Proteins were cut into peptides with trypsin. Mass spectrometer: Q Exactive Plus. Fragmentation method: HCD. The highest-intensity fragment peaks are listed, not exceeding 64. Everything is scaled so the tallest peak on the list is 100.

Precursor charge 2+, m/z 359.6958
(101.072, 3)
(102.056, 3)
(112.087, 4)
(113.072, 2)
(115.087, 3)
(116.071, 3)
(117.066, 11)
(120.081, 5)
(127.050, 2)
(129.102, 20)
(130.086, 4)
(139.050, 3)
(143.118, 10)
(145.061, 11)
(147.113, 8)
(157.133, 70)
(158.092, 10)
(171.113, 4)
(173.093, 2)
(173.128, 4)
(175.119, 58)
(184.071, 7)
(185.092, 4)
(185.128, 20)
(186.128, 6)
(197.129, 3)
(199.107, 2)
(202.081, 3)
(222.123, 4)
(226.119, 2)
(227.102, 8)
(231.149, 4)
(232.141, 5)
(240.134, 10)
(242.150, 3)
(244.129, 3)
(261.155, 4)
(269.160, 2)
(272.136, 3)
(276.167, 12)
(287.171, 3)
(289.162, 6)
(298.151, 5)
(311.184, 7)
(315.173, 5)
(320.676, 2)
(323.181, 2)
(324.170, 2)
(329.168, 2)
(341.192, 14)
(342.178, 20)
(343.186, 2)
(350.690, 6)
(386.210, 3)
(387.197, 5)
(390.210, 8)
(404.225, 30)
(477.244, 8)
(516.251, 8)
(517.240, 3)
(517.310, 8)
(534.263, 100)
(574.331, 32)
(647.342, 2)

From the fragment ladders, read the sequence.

The uncharged mass of the precursor at m/z 359.6958 (2+) is 717.377 Da.

y series, C-terminal end first, starting from the mass of water plus a proton (19.018):
y1 175.119: +156.101 = R
y2 232.141: +57.022 = G
y3 289.162: +57.021 = G
y4 390.210: +101.048 = T
y5 477.244: +87.034 = S
y6 534.263: +57.019 = G
y7 647.342: +113.079 = L/I
How far from the last y ion to MH+? 71.04 = A

b ladder, read from the N-terminal end, beginning with a proton (1.007):
b2 185.128: +184.121 = a gap (could be A + L/I, in either order)
b3 242.150: +57.022 = G

Sequence matched: ALGSTGGR (theoretical mass 717.377 Da). The steps do not tell L from I, so the letters chosen there are not shown by the ladders.

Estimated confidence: 0.99
Peak labels:
112.09: imm. R-NH3
117.07: GS-CO internal
127.05: GS-H2O internal
143.12: LG-CO internal
145.06: GS internal
157.13: a2
158.09: y1-NH3
171.11: LG internal
175.12: y1
185.13: b2
232.14: y2
242.15: b3
272.14: y3-NH3
289.16: y3
315.17: y7-H2O^2
350.69: p-H2O^2
390.21: y4
477.24: y5
516.25: y6-H2O
517.24: y6-NH3
534.26: y6
647.34: y7